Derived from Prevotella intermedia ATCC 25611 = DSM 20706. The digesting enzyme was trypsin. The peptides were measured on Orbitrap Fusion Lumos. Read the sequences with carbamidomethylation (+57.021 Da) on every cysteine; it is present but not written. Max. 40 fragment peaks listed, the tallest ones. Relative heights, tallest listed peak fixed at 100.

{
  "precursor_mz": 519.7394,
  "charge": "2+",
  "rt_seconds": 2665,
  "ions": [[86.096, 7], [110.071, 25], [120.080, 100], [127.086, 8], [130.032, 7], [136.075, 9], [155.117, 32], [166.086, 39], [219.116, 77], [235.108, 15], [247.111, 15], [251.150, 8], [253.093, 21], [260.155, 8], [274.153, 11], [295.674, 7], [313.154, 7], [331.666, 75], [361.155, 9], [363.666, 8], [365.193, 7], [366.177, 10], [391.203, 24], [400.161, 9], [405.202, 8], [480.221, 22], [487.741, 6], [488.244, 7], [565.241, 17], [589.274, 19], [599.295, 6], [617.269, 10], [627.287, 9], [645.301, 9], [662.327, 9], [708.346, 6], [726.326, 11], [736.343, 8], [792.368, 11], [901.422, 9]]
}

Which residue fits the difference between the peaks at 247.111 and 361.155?
The gap amounts to 114.044; the matching residue is asparagine (N) at residue mass 114.043.

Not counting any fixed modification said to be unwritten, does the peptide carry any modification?
Yes, report oxidation on M1.

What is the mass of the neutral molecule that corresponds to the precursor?
1037.464 Da, i.e. (m/z − 1.00728) × 2.

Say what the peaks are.
y1 (166.086), y2 (313.154), y4 (565.241), y6 (792.368), b2 (247.111), b3 (361.155), b6 (726.326), b6^2 (363.666), b6-64 (662.327), a2 (219.116), precursor-64^2 (487.741), internal LH (251.150), internal HD (253.093), internal NLH (365.193), internal LHD (366.177), internal HDF (400.161), internal NLHD (480.221), immonium L/I (86.096), immonium H (110.071), immonium F (120.080), precursor-64^2 M+1 (488.244)

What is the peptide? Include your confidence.
1. M(ox)VNLHDFF (99%)

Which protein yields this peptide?
Outer membrane protein beta-barrel domain-containing protein (CTM46_00655, A0A2D3LHT2), residues 234 to 241; it is shared, with other genes numbering 9.

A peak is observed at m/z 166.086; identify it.
That's y1 at m/z 166.086, in other words the last residue (F), charge 1+.

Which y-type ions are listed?
y1, y2, y4 and y6.